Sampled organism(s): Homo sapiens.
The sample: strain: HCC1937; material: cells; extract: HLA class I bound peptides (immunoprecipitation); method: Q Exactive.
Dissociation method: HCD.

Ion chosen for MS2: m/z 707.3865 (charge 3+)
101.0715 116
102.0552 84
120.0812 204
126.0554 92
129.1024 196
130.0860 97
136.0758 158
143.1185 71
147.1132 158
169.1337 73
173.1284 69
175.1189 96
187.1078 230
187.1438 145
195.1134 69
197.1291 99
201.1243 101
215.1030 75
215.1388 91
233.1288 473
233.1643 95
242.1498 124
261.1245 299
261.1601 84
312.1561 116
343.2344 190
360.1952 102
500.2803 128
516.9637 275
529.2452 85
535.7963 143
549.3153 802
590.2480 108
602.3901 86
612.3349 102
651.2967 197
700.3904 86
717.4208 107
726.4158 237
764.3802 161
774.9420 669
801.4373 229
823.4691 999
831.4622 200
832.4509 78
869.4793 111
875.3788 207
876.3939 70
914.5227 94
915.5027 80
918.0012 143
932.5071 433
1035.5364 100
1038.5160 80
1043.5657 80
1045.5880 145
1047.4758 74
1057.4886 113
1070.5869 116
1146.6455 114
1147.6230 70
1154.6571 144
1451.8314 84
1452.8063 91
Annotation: 175.1189 y1; 1154.6571 y10; 1451.8314 y13; 726.4158 y13++; 774.9420 y14++; 823.4691 y15++; 215.1030 b2; 312.1561 b3; 187.1078 a2; 360.1952 int. VPY; 101.0715 imm(Q); 102.0552 imm(E); 136.0758 imm(Y)
Proposed peptides:
1. DVPYPPPLSPAIEAIQKER (very likely, 90%)
Elemental formula: C97H154N24O29; Calculated monoisotopic mass: 2119.1314 Da; Explained intensity: 29%; Cleavages seen: 7 of 18; Measured neutral mass: 2119.138 Da; Stretches of unproven order: D1-V2, P7-S9, P10-E18